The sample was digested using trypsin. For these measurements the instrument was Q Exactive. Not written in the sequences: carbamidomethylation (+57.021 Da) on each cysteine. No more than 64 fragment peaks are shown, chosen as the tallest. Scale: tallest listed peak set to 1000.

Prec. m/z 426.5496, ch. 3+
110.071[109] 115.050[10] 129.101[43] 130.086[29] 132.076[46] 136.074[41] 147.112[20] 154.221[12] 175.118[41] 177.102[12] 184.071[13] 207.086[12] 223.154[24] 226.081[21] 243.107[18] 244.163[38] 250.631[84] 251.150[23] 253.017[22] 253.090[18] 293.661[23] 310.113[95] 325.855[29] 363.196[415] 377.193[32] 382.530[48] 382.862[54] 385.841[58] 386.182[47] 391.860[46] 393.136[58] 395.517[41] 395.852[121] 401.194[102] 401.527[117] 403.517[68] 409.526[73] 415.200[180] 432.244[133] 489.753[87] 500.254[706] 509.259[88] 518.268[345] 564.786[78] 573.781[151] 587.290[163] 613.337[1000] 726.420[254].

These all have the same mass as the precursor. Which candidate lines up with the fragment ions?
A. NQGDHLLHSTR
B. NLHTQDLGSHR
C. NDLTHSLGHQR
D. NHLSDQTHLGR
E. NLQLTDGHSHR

Answer A: NQGDHLLHSTR. Matched fragment ions of the b and y series: 10 for A, 1 for B, 1 for C, 1 for D and 1 for E.

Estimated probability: 0.99
Interpreted peaks: 110.071 = immonium H, 175.118 = y(1), 223.154 = int HL-28, 226.081 = b(2)-17, 243.107 = b(2), 250.631 = y(4)(2+), 251.150 = int HL, 253.090 = int DH, 310.113 = int GDH, 363.196 = y(3), 432.244 = y(7)(2+), 489.753 = y(8)(2+), 500.254 = y(4), 509.259 = y(9)-18(2+), 518.268 = y(9)(2+), 573.781 = y(10)-17(2+), 613.337 = y(5), 726.420 = y(6)